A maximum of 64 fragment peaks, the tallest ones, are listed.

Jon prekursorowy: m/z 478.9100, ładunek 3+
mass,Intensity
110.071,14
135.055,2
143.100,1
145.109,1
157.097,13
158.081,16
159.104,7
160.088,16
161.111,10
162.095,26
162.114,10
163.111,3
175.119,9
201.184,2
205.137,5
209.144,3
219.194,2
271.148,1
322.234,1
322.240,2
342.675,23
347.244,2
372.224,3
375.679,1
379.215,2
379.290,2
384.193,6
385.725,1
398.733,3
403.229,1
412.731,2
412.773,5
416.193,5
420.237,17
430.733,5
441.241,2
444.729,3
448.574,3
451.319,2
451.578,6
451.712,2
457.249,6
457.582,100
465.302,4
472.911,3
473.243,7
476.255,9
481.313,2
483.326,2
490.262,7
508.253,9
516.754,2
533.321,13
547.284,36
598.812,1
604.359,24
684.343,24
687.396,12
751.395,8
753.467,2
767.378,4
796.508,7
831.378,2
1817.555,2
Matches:
- (+304.21)-DLAM(+15.99)HGSVER (probable)
Modifications: an iTRAQ 8-plex tag on the N-terminus and oxidation on M4
Molecular formula: C52[13C]7H99N18[15N]O20S
Precursor mass error: -11.0 ppm
Matched intensity: 64%
Bonds covered: 8 of 9
Observed mass: 1433.708 Da
Order not fixed by the main ion series: V8-E9
Fragment matches: precursor-CH4SO+++ 457.582, y5 547.284, b3 604.359, y6 684.343, y6++ 342.675, b1 420.237, imm. H 110.071, b2 533.321, b4-CH4SO 687.396, y9-CH4SO++ 476.255, y1 175.119, y9++ 508.253, b4 751.395, b6++ 473.243, y4 490.262, y7-CH4SO++ 384.193, y7++ 416.193, y7-CH4SO 767.378, precursor-H2O+++ 472.911, b5++ 444.729, y8++ 451.712, y7 831.378, b7++ 516.754, y3 403.229

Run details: Sample organism: Phaeodactylum tricornutum. Sample details: material: cells; fraction: fraction 4. The instrument in this experiment was LTQ Orbitrap Velos.